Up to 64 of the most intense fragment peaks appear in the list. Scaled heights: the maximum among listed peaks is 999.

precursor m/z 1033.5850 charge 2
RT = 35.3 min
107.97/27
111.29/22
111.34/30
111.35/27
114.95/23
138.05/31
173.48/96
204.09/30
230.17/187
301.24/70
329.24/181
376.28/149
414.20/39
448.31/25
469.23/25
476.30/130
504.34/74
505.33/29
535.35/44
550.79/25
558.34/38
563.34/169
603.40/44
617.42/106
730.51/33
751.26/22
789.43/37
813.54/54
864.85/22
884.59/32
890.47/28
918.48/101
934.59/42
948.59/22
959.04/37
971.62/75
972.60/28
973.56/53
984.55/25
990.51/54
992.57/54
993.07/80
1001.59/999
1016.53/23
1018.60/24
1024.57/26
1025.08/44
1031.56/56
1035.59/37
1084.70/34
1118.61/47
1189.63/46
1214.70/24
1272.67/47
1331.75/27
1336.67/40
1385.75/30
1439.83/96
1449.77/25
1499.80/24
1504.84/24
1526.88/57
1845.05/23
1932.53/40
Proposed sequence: [+229.1629]-VFSPEEISAM[+15.9949]ILQK[+229.1629] (99%)
Formula: C88[13C]8H158N18[15N]2O27S; Matched intensity: 72%; Precursor neutral mass: 2065.155 Da; Order not shown by the fragments: P4-E5
Peak assignments:
whole tag	230.17
a1	301.24
b1	329.24
y1	376.28
a2	448.31
int. PEEI	469.23
b2	476.30
y2	504.34
a3	535.35
b3	563.34
y3	617.42
y4	730.51
b5	789.43
y5-CH4SO	813.54
b6	918.48
y7-CH4SO	971.62
precursor-CH4SO++	1001.59
y7-NH3	1018.60
precursor-H2O++	1024.57
precursor-NH3++	1025.08
b7	1031.56
y7	1035.59
y8-CH4SO	1084.70
b8	1118.61
b9	1189.63
b10-CH4SO	1272.67
b10	1336.67
b11-CH4SO	1385.75
y11-CH4SO	1439.83
b11	1449.77

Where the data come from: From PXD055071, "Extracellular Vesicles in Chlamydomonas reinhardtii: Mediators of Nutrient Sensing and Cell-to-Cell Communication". The sample derives from Chlamydomonas reinhardtii. Sample details: material: extracellular vesicles from culture medium. Proteolysis: trypsin. Measured on Orbitrap Fusion (HCD).